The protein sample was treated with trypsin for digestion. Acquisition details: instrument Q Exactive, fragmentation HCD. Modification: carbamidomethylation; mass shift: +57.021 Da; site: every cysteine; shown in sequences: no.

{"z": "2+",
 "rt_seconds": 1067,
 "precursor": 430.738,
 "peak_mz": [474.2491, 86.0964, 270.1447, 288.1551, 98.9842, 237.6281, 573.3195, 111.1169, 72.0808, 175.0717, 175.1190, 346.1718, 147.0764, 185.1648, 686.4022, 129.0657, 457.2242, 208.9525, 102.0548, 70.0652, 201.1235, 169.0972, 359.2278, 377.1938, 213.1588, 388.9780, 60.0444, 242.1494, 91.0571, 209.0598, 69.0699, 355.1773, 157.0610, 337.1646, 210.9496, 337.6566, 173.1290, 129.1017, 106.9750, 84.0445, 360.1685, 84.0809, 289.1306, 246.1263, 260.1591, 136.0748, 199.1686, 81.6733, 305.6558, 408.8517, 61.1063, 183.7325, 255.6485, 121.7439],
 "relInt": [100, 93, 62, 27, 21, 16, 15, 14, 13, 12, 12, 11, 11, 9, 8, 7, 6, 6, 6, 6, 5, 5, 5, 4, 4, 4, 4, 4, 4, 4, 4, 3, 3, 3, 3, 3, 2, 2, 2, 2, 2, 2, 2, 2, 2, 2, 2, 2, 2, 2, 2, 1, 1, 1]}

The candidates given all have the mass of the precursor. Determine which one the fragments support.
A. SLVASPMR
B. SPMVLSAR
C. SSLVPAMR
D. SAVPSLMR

Option C: SSLVPAMR. The number of matched b and y ions is 2 for A, 1 for B, 8 for C and 1 for D.

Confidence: confident, 99%
Annotated peaks:
175.12  y1+
377.19  y3+
474.25  y4+
237.63  y4++
573.32  y5+
686.40  y6+
175.07  b2+
288.16  b3+
289.13  y2-NH3+
360.17  y3-NH3+
457.22  y4-NH3+
157.06  b2-H2O+
270.14  b3-H2O+
60.04  a1+
147.08  a2+
260.16  a3+
169.10  internal PA
173.13  internal SL-CO
185.16  internal LV-CO
201.12  internal SL
213.16  internal LV
70.07  immonium P
72.08  immonium V
86.10  immonium L/I